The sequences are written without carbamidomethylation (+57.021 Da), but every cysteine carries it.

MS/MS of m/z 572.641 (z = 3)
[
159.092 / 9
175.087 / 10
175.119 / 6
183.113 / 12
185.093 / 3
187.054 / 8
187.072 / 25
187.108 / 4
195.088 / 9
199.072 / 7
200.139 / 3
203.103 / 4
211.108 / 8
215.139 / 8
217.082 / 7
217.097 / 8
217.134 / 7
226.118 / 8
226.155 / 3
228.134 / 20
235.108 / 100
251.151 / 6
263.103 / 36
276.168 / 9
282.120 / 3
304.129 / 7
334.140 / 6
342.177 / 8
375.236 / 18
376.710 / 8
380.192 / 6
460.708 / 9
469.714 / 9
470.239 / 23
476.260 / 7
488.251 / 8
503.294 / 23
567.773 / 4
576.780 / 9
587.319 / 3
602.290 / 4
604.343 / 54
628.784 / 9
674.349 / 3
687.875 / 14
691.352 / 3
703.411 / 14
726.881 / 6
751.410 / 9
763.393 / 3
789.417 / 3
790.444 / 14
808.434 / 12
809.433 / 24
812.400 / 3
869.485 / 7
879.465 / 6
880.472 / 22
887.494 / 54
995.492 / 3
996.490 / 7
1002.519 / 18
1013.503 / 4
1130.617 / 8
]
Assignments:
175.119 → y1 +R
276.168 → y2 +T
375.236 → y3 +V
503.294 → y4 +Q
604.343 → y5 +T
703.411 → y6 +V
790.444 → y7 +S
887.494 → y8 +P
1002.519 → y9 +D
1130.617 → y10 +K
687.875 → y12^2+ +PF
228.134 → b2 +LN
342.177 → b3 +N
1013.503 → b9
587.319 → y5-NH3
869.485 → y8-H2O
211.108 → b2-NH3
812.400 → b7-NH3
995.492 → b9-H2O
996.490 → b9-NH3
200.139 → a2
488.251 → int. PFKD
ID: LNNPFKDPSVTQVTR, probability 99%
Elemental formula: C75H122N22O24
Share of listed intensity explained: 39%
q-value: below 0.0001
Measured neutral mass: 1714.901 Da
Stretches of unproven order: L1-N2, P4-F5

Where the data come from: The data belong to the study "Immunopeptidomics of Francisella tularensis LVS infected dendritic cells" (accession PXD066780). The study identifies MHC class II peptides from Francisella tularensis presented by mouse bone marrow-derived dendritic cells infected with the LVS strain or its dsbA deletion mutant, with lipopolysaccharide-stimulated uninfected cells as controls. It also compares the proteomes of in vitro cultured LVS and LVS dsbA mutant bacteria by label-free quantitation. No protease step here; the peptides were measured undigested. The peptides were measured on Q Exactive.